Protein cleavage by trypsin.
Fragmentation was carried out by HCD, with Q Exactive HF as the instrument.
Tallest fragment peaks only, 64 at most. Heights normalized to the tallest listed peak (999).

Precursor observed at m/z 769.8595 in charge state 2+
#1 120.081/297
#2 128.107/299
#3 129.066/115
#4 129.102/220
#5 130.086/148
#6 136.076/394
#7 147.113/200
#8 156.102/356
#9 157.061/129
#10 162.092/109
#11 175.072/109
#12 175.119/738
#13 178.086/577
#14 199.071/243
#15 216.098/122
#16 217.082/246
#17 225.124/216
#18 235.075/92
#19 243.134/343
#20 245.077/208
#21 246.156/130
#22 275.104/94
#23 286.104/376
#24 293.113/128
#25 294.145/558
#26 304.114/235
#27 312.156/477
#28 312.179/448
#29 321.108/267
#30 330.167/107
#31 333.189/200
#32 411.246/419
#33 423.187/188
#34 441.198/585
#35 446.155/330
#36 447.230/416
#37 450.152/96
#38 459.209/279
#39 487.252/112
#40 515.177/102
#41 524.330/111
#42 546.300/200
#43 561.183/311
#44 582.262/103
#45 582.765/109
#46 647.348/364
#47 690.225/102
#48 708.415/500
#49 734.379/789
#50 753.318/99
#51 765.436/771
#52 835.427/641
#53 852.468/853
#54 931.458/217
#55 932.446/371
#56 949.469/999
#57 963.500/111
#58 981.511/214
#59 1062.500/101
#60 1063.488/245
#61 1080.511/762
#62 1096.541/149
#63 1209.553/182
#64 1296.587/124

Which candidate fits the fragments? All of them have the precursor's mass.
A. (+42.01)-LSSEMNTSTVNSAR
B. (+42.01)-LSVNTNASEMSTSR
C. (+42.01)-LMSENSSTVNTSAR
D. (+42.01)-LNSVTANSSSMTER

(+42.01)-LSSEMNTSTVNSAR, choice A.

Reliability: 0.90
Labelled peaks:
a1 128.107
b1 156.102
int(SS-18) 157.061
int(SS) 175.072
y1 175.119
int(SE-18) 199.071
int(NT) 216.098
int(SE) 217.082
b2-18 225.124
b2 243.134
y2 246.156
int(SSE-18) 286.104
int(SSE) 304.114
b3-18 312.156
b3 330.167
y3 333.189
b4-18 441.198
y4 447.230
b4 459.209
y5 546.300
y6 647.348
y7 734.379
y8 835.427
y9-18 931.458
y9-17 932.446
y9 949.469
y10-18 1062.500
y10-17 1063.488
y10 1080.511
y11 1209.553
y12 1296.587